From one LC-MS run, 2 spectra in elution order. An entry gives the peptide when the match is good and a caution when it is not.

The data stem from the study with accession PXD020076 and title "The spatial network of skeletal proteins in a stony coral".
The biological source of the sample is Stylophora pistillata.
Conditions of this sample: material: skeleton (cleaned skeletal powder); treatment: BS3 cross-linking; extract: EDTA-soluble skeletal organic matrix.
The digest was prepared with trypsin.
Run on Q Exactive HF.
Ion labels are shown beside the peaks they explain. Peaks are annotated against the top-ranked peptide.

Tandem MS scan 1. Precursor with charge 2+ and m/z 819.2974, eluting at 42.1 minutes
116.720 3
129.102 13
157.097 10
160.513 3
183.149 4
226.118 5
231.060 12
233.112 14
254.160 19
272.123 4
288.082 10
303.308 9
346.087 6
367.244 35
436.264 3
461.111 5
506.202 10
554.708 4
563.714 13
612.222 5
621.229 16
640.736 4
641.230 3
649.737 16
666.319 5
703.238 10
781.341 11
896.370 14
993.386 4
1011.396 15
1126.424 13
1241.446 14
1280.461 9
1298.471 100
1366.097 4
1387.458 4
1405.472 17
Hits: unidentified

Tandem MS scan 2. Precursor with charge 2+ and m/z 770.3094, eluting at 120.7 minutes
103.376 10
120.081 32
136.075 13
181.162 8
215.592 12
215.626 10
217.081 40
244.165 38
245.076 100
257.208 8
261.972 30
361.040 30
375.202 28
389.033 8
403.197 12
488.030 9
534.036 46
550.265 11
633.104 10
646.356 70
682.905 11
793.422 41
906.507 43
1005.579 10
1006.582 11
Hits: no confident match